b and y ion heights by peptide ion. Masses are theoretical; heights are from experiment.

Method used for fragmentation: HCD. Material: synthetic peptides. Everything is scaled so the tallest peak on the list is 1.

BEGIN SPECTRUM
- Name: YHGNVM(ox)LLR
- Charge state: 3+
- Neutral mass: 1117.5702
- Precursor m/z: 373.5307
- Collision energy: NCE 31
Ion m/z	Relative	Ion
144.6051	0.01	y2^2
175.1190	0.61	y1
236.6006	0.01	b4^2
274.6649	0.06	y4^2
288.2030	0.53	y2
301.1295	0.41	b2
324.1991	0.05	y5^2
358.1510	0.09	b3
359.6525	0.01	b6^2
401.2871	1.00	y3
472.1939	0.41	b4
478.2607	0.01	y8^2
548.3225	0.19	y4
571.2623	0.64	b5
647.3909	0.02	y5
718.2977	0.05	b6
831.3818	0.01	b7
END SPECTRUM

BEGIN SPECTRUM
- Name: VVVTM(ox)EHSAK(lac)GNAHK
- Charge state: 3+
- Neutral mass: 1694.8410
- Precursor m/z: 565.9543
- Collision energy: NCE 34
Ion m/z	Relative	Ion
147.1128	0.12	y1
199.1441	0.82	b2
284.1717	0.26	y2
298.2125	0.05	b3
355.2088	0.07	y3
469.2518	0.04	y4
511.2623	0.15	y9^2
526.2732	0.18	y5
575.7836	0.09	y10^2
649.3013	0.22	y11^2
699.8251	0.58	y12^2
726.3893	0.14	y6
749.3594	1.00	y13^2
797.4265	0.15	y7
798.8936	0.27	y14^2
884.4584	0.34	y8
1021.5174	0.21	y9
1150.5599	0.21	y10
1398.6431	0.04	y12
END SPECTRUM

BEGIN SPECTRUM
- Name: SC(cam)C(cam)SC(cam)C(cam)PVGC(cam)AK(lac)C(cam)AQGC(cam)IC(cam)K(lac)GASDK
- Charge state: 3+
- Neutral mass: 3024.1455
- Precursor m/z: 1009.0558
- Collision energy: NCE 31
Ion m/z	Relative	Ion
147.1128	0.19	y1
262.1397	0.25	y2
349.1718	0.51	y3
420.2089	0.17	y4
477.2303	1.00	y5
677.3464	0.21	y6
763.8234	0.01	y13^2
979.4153	0.13	y16^2
1186.0021	0.05	y20^2
1659.5510	0.12	b13
END SPECTRUM

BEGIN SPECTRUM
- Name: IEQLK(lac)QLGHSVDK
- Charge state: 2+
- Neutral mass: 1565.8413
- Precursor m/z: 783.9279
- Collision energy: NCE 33
Ion m/z	Relative	Ion
147.1128	0.54	y1
243.1339	0.49	b2
262.1397	0.55	y2
371.1925	1.00	b3
448.2402	0.36	y4
484.2766	0.26	b4
542.2933	0.16	y9^2
585.2991	0.23	y5
642.3206	0.84	y6
662.8646	0.14	y11^2
684.3926	0.14	b5
755.4046	0.86	y7
883.4632	0.60	y8
1083.5793	0.77	y9
1196.6633	0.51	y10
1324.7219	0.31	y11
1420.7430	0.17	b12
END SPECTRUM

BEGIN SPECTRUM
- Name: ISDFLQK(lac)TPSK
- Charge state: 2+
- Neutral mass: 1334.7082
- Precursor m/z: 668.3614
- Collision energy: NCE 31
Ion m/z	Relative	Ion
147.1128	0.35	y1
201.1234	0.55	b2
234.1448	0.17	y2
316.1503	0.47	b3
331.1976	1.00	y3
380.7136	0.05	y6^2
432.2453	0.41	y4
437.2556	0.18	y7^2
463.2187	0.36	b4
510.7899	0.04	y8^2
576.3028	0.07	b5
595.3086	0.03	b10^2
632.3614	0.41	y5
704.3614	0.08	b6
760.4199	0.75	y6
873.5040	0.57	y7
904.4775	0.05	b7
1020.5724	0.22	y8
1135.5994	0.24	y9
1189.6100	0.02	b10
1222.6313	0.35	y10
END SPECTRUM

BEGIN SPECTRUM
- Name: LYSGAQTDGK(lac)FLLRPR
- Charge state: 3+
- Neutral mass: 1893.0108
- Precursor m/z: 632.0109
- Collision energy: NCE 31
Ion m/z	Relative	Ion
175.1190	0.06	y1
271.1821	0.01	y4^2
272.1717	0.04	y2
277.1547	0.10	b2
364.1867	0.02	b3
401.2583	0.02	y6^2
421.2082	0.01	b4
428.2728	0.01	y3
529.8271	0.28	y8^2
541.3569	0.01	y4
587.3406	0.05	y9^2
620.3038	0.01	b6
637.8644	0.11	y10^2
701.8937	0.11	y11^2
737.4122	0.07	y12^2
765.9230	0.14	y13^2
801.5094	0.01	y6
809.4390	1.00	y14^2
836.3785	0.01	b8
890.9706	0.16	y15^2
1058.6470	0.01	y8
1240.5845	0.01	b11
1274.7216	0.01	y10
END SPECTRUM

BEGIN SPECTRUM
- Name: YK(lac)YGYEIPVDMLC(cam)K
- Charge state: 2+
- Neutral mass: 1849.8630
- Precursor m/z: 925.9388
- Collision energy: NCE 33
Ion m/z	Relative	Ion
147.1128	0.23	y1
364.1867	1.00	b2
527.2500	0.18	b3
584.2715	0.06	b4
1324.6276	0.09	y11
END SPECTRUM

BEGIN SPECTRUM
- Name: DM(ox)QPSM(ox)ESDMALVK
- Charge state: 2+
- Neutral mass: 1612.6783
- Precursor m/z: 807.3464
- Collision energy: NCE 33
Ion m/z	Relative	Ion
147.1128	0.46	y1
246.1812	0.29	y2
263.0696	1.00	b2
359.2653	0.22	y3
391.1282	0.40	b3
430.3024	0.17	y4
561.3429	0.17	y5
612.2859	0.25	y11^2
763.4019	0.23	y7
892.4445	0.20	y8
1126.5118	0.10	y10
1223.5647	0.88	y11
END SPECTRUM

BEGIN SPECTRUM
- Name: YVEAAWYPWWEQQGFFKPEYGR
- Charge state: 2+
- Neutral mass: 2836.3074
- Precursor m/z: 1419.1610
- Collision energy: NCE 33
Ion m/z	Relative	Ion
175.1190	0.12	y1
232.1404	0.07	y2
263.1390	0.28	b2
392.1816	0.22	b3
395.2037	0.18	y3
463.2187	0.30	b4
524.2463	0.04	y4
534.2559	0.31	b5
621.2991	1.00	y5
720.3351	0.20	b6
749.3940	0.21	y6
883.3985	0.11	b7
896.4625	0.17	y7
929.4390	0.04	y14^2
977.9654	0.17	y15^2
1043.5309	0.09	y8
1059.4971	0.08	y16^2
1100.5524	0.25	y9
1228.6110	0.09	y10
1356.6696	0.17	y11
1485.7122	0.21	y12
1671.7914	0.17	y13
1857.8707	0.06	y14
1954.9235	0.54	y15
END SPECTRUM